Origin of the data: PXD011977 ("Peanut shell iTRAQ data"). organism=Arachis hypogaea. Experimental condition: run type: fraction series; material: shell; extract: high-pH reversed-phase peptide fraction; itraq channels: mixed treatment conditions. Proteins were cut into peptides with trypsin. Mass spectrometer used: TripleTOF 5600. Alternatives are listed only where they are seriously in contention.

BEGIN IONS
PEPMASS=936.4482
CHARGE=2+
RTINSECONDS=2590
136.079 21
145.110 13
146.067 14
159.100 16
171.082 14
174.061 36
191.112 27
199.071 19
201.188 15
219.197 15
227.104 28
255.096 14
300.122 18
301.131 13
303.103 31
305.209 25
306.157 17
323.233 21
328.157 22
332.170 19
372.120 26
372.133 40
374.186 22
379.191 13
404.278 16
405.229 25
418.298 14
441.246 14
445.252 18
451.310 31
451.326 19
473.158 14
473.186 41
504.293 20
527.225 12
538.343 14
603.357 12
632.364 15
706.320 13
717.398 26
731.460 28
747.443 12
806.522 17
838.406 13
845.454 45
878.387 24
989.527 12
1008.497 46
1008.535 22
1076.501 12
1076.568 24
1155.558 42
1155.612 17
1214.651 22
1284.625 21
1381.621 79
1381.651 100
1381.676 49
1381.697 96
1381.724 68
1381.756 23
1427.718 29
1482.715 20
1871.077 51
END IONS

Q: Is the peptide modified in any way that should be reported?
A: Yes, it has acetylation on the N-terminus.

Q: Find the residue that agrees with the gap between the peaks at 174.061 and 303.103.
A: The gap amounts to 129.042; the matching residue is glutamate (E) at residue mass 129.043.

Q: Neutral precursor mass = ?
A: Taking the proton mass 1.00728 off the m/z and then multiplying by 2 gives 1870.882 Da.

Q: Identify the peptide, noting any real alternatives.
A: (ac)-MESTPEFYQNVVVMR
Probability correct: 99%
Competing matches: none

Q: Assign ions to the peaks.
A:
* 1381.697 = y11+
* 845.454 = y7+
* 174.061 = b1+
* 303.103 = b2+
* 372.120 = b3-H2O+
* 717.398 = y6+
* 405.229 = y3+
* 1008.535 = y8+
* 1284.625 = y10+
* 504.293 = y4+
* 1482.715 = y12+
* 1155.612 = y9+
* 306.157 = y2+
* 473.158 = b4-H2O+
* 441.246 = int QNVV
* 603.357 = y5+

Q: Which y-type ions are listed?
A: y2, y3, y4, y5, y6, y7, y8, y9, y10, y11 and y12.

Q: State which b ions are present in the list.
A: b1 and b2.